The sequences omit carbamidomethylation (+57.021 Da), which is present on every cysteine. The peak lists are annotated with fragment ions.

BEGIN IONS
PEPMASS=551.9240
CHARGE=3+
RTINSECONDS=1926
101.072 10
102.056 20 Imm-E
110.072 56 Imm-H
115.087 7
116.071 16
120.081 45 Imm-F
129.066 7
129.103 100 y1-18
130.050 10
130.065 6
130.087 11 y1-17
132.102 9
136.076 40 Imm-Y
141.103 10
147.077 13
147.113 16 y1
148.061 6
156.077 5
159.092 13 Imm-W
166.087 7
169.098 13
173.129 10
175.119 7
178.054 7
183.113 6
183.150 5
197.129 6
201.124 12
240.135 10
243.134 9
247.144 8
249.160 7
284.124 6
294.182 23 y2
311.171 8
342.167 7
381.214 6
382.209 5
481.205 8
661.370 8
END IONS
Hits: {"KYLAEHDDWSDFK": "weak", "TVSCDSRPDGWVFK": "very weak"}
Different peptides fit this precursor.
Observed mass: 1652.750 Da

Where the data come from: The sample was sourced from Macrostomum lignano. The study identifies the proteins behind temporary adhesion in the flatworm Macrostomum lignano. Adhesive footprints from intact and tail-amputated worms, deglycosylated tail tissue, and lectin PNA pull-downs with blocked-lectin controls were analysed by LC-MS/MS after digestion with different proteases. The sample: strain: DV1; material: tail tissue; extract: deglycosylated. Digestion protease: Lys-N. The fragmentation method was HCD, and the measurements were made on Q Exactive.